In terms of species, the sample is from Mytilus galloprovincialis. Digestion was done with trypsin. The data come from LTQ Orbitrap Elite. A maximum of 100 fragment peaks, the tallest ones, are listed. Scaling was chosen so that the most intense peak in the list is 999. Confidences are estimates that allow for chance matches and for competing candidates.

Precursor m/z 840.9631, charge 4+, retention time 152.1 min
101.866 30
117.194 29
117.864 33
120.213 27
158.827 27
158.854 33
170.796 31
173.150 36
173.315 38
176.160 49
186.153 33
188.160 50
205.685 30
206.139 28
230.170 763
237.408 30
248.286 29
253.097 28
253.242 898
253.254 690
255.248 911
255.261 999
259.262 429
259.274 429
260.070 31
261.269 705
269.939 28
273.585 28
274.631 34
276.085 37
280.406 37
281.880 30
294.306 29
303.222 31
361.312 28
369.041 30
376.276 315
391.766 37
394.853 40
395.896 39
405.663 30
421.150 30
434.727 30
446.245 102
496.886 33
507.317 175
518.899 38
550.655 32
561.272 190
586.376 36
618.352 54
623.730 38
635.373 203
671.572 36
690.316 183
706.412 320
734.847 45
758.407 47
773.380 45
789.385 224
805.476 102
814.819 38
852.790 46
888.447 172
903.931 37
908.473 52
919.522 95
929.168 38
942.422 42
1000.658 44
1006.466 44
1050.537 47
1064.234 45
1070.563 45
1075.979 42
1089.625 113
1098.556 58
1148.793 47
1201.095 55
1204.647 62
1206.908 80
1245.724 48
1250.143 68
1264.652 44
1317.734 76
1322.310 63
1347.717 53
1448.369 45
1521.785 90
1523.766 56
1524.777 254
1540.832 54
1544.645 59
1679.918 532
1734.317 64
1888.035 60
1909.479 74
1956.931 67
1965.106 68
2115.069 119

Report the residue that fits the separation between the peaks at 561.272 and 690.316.
Spacing 129.044 -> glutamate (E), residue mass 129.043.

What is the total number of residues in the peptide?
The peptide is 24 residues long.

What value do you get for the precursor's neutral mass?
First m/z − 1.00728, then × 4: 3359.823 Da.

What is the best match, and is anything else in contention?
[TMT6plex]-TDDEVVAREEEAIK[TMT6plex]LDGLNVAQMK[TMT6plex] - 99%

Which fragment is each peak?
y1 +K[TMT6plex] at 376.276 | y2 +M at 507.317 | y3 +Q at 635.373 | y4 +A at 706.412 | y5 +V at 805.476 | y6 +N at 919.522 | y8 +GL at 1089.625 | y9 +D at 1204.647 | y10 +L at 1317.734 | y23(4+) at 758.407 | b2 +[TMT6plex]-TD at 446.245 | b3 +D at 561.272 | b4 +E at 690.316 | b5 +V at 789.385 | b6 +V at 888.447 | b19(3+) at 852.790 | y3-NH3 at 618.352 | b8-NH3 at 1098.556 | a1 at 303.222 | internal-K[TMT6plex]LD at 586.376 | whole tag at 230.170